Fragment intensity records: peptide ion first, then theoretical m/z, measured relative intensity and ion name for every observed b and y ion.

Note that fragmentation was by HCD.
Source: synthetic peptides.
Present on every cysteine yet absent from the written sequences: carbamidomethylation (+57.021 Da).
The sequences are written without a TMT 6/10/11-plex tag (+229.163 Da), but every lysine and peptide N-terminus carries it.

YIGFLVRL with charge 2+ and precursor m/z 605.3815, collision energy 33
132.102 (12.5)(y1) 288.203 (6.2)(y2) 393.234 (68.8)(b1) 506.318 (31.2)(b2) 539.834 (81.2)(b7 2+) 563.339 (37.5)(b3)
704.445 (50.0)(y6) 710.407 (81.2)(b4) 817.529 (50.0)(y7) 823.492 (100.0)(b5) 922.560 (37.5)(b6)

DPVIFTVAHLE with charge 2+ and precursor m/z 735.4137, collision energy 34
148.060 (2.0)(y1) 261.145 (9.0)(y2) 345.197 (47.0)(b1) 398.203 (50.0)(y3) 442.250 (6.0)(b2) 469.241 (17.0)(y4)
541.318 (28.0)(b3) 568.309 (4.0)(y5) 605.345 (49.0)(b9 2+) 654.402 (48.0)(b4) 661.887 (18.0)(b10 2+) 669.357 (4.0)(y6)
801.471 (30.0)(b5) 816.425 (3.0)(y7) 902.518 (41.0)(b6) 929.509 (1.0)(y8) 1001.587 (35.0)(b7) 1072.624 (100.0)(b8)
1125.630 (5.0)(y10)

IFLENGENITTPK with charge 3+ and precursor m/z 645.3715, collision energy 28
237.168 (13.0)(y2 2+) 287.692 (7.0)(y3 2+) 376.276 (19.0)(y1) 473.328 (100.0)(y2) 490.323 (9.0)(b2) 574.376 (23.0)(y3)
603.407 (17.0)(b3) 675.424 (79.0)(y4) 732.449 (17.0)(b4) 846.492 (13.0)(b5) 903.514 (12.0)(b6) 1032.556 (23.0)(b7)
1146.599 (29.0)(b8) 1259.683 (8.0)(b9)

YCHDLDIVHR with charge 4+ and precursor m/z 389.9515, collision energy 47
156.593 (10.0)(y2 2+) 175.119 (100.0)(y1) 312.178 (52.0)(y2) 345.665 (23.0)(b3 2+) 393.234 (63.0)(b1) 403.179 (60.0)(b4 2+)
411.246 (22.0)(y3) 517.234 (1.0)(b6 2+) 524.330 (4.0)(y4) 553.264 (68.0)(b2) 639.357 (3.0)(y5) 690.323 (3.0)(b3)
805.350 (4.0)(b4)

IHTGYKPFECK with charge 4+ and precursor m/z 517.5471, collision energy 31
240.660 (15.0)(b2 2+) 268.657 (5.0)(y2 2+) 291.184 (11.0)(b3 2+) 319.695 (15.0)(b4 2+) 343.254 (12.0)(b1) 376.276 (48.0)(y1)
386.906 (67.0)(b6 3+) 401.226 (9.0)(b5 2+) 455.239 (46.0)(y5 2+) 468.280 (14.0)(b8 3+) 480.313 (33.0)(b2) 496.276 (31.0)(y8 3+)
511.294 (26.0)(b9 3+) 536.306 (52.0)(y2) 579.855 (100.0)(b6 2+) 633.868 (22.0)(y6 2+) 665.349 (50.0)(y3) 701.916 (8.0)(b8 2+)
715.399 (16.0)(y7 2+) 743.910 (27.0)(y8 2+) 794.434 (13.0)(y9 2+) 812.417 (20.0)(y4) 909.470 (54.0)(y5)

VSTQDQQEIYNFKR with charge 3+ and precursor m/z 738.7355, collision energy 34
175.119 (41.0)(y1) 266.692 (3.0)(y2 2+) 329.239 (54.0)(b1) 340.226 (4.0)(y3 2+) 397.248 (5.0)(y4 2+) 416.271 (20.0)(b2)
478.779 (6.0)(y5 2+) 517.318 (17.0)(b3) 535.321 (45.0)(y6 2+) 599.843 (4.0)(y7 2+) 645.377 (36.0)(b4) 663.872 (9.0)(y8 2+)
727.901 (100.0)(y9 2+) 760.404 (98.0)(b5) 785.415 (12.0)(y10 2+) 793.488 (13.0)(y4) 849.444 (9.0)(y11 2+) 888.462 (22.0)(b6)
899.968 (11.0)(y12 2+) 943.484 (60.0)(y13 2+) 956.552 (19.0)(y5) 1016.521 (10.0)(b7) 1020.544 (28.0)(b13 2+) 1069.636 (6.0)(y6)
1145.564 (17.0)(b8) 1198.678 (10.0)(y7) 1258.648 (7.0)(b9)

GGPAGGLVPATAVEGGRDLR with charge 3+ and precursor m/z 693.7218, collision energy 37
175.119 (12.0)(y1) 287.192 (4.0)(b1) 288.203 (100.0)(y2) 337.191 (7.0)(y6 2+) 344.213 (5.0)(b2) 403.230 (1.0)(y3)
451.246 (1.0)(y8 2+) 512.303 (2.0)(b4) 569.324 (2.0)(b5) 621.333 (10.0)(y12 2+) 626.346 (18.0)(b6) 670.868 (1.0)(y13 2+)
673.374 (2.0)(y6) 739.430 (20.0)(b7) 802.417 (1.0)(y7) 838.498 (13.0)(b8) 838.968 (1.0)(b17 2+) 868.476 (1.0)(y18 2+)
896.481 (33.0)(b18 2+) 896.987 (29.0)(y19 2+) 953.023 (2.0)(b19 2+) 1241.660 (3.0)(y12)

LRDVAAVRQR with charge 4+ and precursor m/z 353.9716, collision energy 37
175.119 (92.0)(y1) 230.143 (6.0)(y3 2+) 250.181 (17.0)(b2 2+) 279.677 (5.0)(y4 2+) 303.178 (31.0)(y2) 307.695 (100.0)(b3 2+)
315.196 (19.0)(y5 2+) 343.254 (21.0)(b1) 350.714 (51.0)(y6 2+) 357.229 (28.0)(b4 2+) 370.903 (5.0)(b8 3+) 392.748 (58.0)(b5 2+)
400.248 (41.0)(y7 2+) 413.589 (5.0)(b9 3+) 428.266 (35.0)(b6 2+) 457.762 (24.0)(y8 2+) 459.279 (5.0)(y3) 477.800 (5.0)(b7 2+)
629.384 (6.0)(y5) 700.421 (6.0)(y6) 713.451 (5.0)(b4) 784.488 (17.0)(b5) 855.525 (12.0)(b6)

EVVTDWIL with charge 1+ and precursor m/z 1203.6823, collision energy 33
359.213 (26.0)(b1) 458.281 (40.0)(b2) 557.350 (34.0)(b3) 658.397 (14.0)(b4) 773.424 (100.0)(b5) 959.504 (32.0)(b6)
1072.588 (17.0)(b7)

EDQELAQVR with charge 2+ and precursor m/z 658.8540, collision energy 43
175.119 (79.0)(y1) 274.187 (14.0)(y2) 359.213 (25.0)(b1) 402.246 (16.0)(y3) 473.283 (11.0)(y4) 474.240 (68.0)(b2)
586.367 (29.0)(y5) 602.298 (34.0)(b3) 715.410 (6.0)(y6) 731.341 (100.0)(b4) 843.468 (51.0)(y7) 844.425 (50.0)(b5)
915.462 (31.0)(b6) 958.495 (17.0)(y8) 1043.521 (10.0)(b7)